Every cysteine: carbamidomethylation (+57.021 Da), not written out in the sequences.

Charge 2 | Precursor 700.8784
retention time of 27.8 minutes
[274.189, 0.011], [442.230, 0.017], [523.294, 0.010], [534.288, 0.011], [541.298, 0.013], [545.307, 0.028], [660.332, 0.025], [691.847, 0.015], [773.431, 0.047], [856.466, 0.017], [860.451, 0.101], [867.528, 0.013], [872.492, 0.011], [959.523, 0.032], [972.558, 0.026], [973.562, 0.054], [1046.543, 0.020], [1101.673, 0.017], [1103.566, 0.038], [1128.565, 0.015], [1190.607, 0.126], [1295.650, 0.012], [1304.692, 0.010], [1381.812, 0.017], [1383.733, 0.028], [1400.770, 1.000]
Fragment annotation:
- 274.19: y2 +VR
- 545.31: y5 +GVD
- 660.33: y6 +D
- 860.45: y8 +SI
- 959.52: y9 +V
- 1046.54: y10 +S
- 1103.57: y11 +G
- 1190.61: y12 +S
- 442.23: b5
- 541.30: b6 +V
- 523.29: b6-H2O
Leading candidate: PLSGSVSIDGVDVR
Conf.: firm
Mods: none
Molecular formula: C59H101N17O22
Error: +8.2 ppm
Bond coverage: 8 of 13
Cleavage: one end was not made by the enzyme

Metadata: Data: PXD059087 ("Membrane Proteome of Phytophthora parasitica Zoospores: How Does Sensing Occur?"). This sample is of Phytophthora nicotianae origin. Proteins were subjected to digestion with trypsin. The mass spectrometer was timsTOF Pro.